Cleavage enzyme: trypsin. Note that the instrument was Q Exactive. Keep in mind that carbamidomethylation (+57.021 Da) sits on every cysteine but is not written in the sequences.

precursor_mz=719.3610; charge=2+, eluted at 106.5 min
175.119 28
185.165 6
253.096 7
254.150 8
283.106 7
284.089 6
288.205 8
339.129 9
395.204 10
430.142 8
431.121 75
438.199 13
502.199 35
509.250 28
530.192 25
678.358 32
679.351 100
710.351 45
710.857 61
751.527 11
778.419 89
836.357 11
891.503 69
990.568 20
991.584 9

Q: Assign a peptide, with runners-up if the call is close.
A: {"QGDM[Oxidation]VLVGINYGR": 0.99}

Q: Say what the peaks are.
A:
679.35	y6
778.42	y7
431.12	b4-NH3
891.50	y8
710.86	precursor-H2O++ iso1
710.35	precursor-H2O++
509.25	y4
175.12	y1
530.19	b5-NH3
990.57	y9
395.20	y3
430.14	b4-H2O
283.11	b3-H2O
284.09	b3-NH3

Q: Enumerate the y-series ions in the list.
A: y1, y3, y4, y6, y7, y8 and y9.

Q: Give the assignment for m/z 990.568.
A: m/z 990.568 is identified as y9, representing the last 9 residues (VLVGINYGR), charge 1+.

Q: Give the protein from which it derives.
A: Translation initiation factor IF-2 (infB, Q9HV55), residues 544 to 556.

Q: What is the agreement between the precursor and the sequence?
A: The expected m/z is 719.3614, making the error -0.5 ppm.